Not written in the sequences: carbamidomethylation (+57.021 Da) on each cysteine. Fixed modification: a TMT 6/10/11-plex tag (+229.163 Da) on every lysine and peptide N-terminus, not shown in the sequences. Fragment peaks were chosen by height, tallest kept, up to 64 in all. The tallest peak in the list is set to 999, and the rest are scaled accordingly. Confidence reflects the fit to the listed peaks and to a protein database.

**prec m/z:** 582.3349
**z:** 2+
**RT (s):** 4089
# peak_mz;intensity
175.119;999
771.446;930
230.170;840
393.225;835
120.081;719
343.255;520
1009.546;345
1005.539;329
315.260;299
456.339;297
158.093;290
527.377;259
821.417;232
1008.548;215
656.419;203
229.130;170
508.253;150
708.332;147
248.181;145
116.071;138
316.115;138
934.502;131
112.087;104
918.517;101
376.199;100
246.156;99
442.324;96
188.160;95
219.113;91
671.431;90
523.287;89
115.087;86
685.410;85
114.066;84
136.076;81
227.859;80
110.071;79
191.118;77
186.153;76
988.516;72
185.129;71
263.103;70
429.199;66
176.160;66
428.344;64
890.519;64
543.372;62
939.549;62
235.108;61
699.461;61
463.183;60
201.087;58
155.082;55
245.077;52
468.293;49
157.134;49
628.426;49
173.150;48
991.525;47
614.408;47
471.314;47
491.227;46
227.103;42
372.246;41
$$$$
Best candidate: LIAEDFAR
Certainty: very high, 99%
Modified residues: only the fixed ones
Calculated mass: 1162.6549 Da
Precursor error: +0.3 ppm
Share of listed intensity explained: 74%
Cleavages seen: 7 of 7
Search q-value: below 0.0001
Protein: Glutamyl-tRNA(Gln) amidotransferase subunit A, mitochondrial (GatA, Q9VE09)
Protein positions: 392-399
Precursor neutral mass: 1162.655 Da
Fragment ions:
mz,ion
175.119,y1
246.156,y2
393.225,y3
508.253,y4
708.332,y6
821.417,y7
343.255,b1
456.339,b2
527.377,b3
656.419,b4
771.446,b5
918.517,b6
158.093,y1-NH3
229.130,y2-NH3
376.199,y3-NH3
491.227,y4-NH3
315.260,a1
428.344,a2
628.426,a4
890.519,a6
157.134,IA-CO internal
185.129,IA internal
191.118,FA-CO internal
201.087,AE internal
219.113,FA internal
235.108,DF-CO internal
245.077,ED internal
263.103,DF internal
316.115,AED internal
429.199,IAED internal
463.183,AEDF internal
112.087,R-NH3 immonium
120.081,F immonium
230.170,intact tag

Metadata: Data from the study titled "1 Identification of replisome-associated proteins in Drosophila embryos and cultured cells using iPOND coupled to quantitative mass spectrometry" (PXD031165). Sample species: Drosophila melanogaster. Recorded for this sample: extract: iPOND streptavidin pull-down of EdU-labelled nascent chromatin; multiplexed conditions: EdU pulse and thymidine chase replicates. The digest was prepared with trypsin. Acquired with HCD fragmentation.